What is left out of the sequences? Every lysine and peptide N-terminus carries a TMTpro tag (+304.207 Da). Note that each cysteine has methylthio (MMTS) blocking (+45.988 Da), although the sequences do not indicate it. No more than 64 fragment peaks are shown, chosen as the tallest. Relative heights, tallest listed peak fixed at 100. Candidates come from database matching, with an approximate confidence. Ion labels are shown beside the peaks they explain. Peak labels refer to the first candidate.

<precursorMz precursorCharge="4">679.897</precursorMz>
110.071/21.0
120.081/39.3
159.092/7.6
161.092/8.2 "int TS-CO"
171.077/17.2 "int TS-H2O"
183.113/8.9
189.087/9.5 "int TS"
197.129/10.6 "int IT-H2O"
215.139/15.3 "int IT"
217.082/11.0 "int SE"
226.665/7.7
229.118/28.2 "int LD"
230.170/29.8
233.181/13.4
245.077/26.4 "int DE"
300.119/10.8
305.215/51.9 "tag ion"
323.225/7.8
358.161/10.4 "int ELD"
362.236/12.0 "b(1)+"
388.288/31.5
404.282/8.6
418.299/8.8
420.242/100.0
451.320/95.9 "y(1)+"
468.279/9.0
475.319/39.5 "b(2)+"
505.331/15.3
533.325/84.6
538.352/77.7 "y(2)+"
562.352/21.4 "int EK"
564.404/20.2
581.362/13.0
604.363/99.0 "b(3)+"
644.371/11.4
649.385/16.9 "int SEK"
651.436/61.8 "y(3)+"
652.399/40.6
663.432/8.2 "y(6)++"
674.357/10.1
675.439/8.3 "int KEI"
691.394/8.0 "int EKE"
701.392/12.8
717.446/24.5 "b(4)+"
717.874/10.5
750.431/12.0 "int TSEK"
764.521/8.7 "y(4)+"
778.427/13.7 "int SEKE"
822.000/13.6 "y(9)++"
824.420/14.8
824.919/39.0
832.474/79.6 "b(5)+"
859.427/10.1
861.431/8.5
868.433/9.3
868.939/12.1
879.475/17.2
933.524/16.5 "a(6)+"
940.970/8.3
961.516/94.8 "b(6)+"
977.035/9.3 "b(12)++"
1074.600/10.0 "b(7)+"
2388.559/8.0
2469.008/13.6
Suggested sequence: GLELDEITSEKEIISK
Conf.: 99%
Modifications: only the fixed ones; Theoretical neutral mass: 2715.5728 Da; Bond coverage: 12 of 15; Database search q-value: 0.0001; Source protein: Phenylalanine--tRNA ligase beta subunit (FARSB, Q9NSD9); Protein positions: 32-47; Organism: Homo sapiens; Neutral mass: 2715.559 Da; Termini: one end was not made by the enzyme; Residues whose order the peaks leave open: T8-E10, K11-E12

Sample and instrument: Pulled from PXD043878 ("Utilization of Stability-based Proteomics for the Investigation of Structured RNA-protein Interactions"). The specimen is from Homo sapiens. Sample details: strain: LNCaP; material: nuclear lysate. Enzyme: trypsin. MS instrument: Orbitrap Exploris 480 | fragmentation: HCD.